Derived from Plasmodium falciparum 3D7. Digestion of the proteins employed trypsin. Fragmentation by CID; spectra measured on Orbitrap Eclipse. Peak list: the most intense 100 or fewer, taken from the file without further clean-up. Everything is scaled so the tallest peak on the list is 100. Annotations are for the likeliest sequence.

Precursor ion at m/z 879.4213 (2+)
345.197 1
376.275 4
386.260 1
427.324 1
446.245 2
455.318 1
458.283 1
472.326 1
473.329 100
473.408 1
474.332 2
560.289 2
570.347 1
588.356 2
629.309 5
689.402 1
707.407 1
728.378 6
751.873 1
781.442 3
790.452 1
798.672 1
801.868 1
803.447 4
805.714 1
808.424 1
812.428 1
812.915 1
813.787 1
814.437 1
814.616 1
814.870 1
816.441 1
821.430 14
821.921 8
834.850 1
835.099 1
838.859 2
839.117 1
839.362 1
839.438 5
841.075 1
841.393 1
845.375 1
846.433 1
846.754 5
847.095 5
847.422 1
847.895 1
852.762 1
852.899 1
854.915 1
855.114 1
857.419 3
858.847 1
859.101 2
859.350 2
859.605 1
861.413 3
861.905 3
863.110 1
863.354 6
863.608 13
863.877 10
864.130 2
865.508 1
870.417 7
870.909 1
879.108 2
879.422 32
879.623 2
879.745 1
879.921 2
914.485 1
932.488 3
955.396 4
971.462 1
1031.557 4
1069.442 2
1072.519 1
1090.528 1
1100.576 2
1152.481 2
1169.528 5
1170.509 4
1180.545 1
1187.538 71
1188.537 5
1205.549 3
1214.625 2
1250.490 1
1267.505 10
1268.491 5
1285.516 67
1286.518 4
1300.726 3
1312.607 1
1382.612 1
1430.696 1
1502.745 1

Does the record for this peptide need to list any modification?
Yes. What should be reported: a TMT 6/10/11-plex tag on the N-terminus, phosphorylation on S4 and a TMT 6/10/11-plex tag on K11.

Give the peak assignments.
y1 +K(tmt) (376.28), y2 +P (473.33), y3 +D (588.36), y4 +T (689.40), y5 +N (803.45), y6 +E (932.49), y7 +V (1031.56), y9 +NS(ph) (1312.61), b2 +(tmt)-SE (446.25), b3 +N (560.29), b6 +S(ph)VE (955.40), b7 +N (1069.44), b9 +TD (1285.52), y2-18 (455.32), y3-18 (570.35), y6-18 (914.49), y8-98 (1100.58), y8-18 (1180.55), y9-98 (1214.63), b4-98 (629.31), b5-98 (728.38), b6-98 (857.42), b7-98 (971.46), b8-98 (1072.52), b8-18 (1152.48), b9-98 (1187.54), b9-18 (1267.51), b9-17 (1268.49), p-18^2 (870.42), p^2 (879.42), y2 M+1 (474.33), p^2 M+1 (879.92), b9-98 M+1 (1188.54), b9 M+1 (1286.52)

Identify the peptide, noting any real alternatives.
* (tmt)-SENS(ph)VENTDPK(tmt) - firm

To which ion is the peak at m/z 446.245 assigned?
At m/z 446.245: b2, corresponding to the first 2 residues (SE), charge 1+.

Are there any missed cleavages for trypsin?
It has none.